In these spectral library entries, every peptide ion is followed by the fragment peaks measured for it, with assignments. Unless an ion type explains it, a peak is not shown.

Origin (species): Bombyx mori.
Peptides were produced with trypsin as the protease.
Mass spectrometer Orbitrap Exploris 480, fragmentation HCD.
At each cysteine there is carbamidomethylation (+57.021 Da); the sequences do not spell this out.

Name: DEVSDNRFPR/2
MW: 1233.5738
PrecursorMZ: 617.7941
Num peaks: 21
175.12 38 y1
217.08 46 a2
245.08 100 b2
255.15 15 y2-NH3
272.17 40 y2
336.68 15 y5-NH3^2+
344.15 14 b3
345.20 72 y5^2+
419.24 16 y3
487.25 6 y8-NH3^2+
495.76 30 y8^2+
551.27 8 y9-H2O^2+
551.77 13 y9-NH3^2+
560.28 45 y9^2+
608.79 10 prec-H2O^2+
609.29 29 prec-NH3^2+
672.36 15 y5-NH3
787.39 9 y6-NH3
874.42 45 y7-NH3
973.49 12 y8-NH3
974.48 14 y8-NH3 M+1
Assignment confidence: 99%

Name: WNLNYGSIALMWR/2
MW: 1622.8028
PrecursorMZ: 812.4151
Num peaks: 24
159.09 100 W immonium
175.12 29 y1
183.11 6 internal SI-H2O
200.14 12 internal NL-CO
201.12 6 internal SI
228.13 16 internal NL
284.10 54 b2-NH3
301.13 58 b2
361.20 12 y2
397.19 9 b3-NH3
414.21 12 b3
492.24 15 y3
511.23 7 b4-NH3
605.33 11 y4
676.36 26 y5
789.45 13 y6
876.48 16 y7
933.50 81 y8
1096.56 49 y9
1193.58 8 y10-NH3
1210.61 63 y10
1323.69 39 y11
1420.72 5 y12-NH3
1437.73 12 y12
Assignment confidence: 90%

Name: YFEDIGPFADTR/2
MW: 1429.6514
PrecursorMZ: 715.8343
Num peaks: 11
175.12 58 y1
276.17 73 y2
283.14 100 a2
311.14 33 b2
392.14 22 internal FED
555.21 14 b4
706.35 32 y6
763.37 97 y7
876.46 31 y8
991.49 29 y9
1120.53 40 y10
Assignment confidence: 99%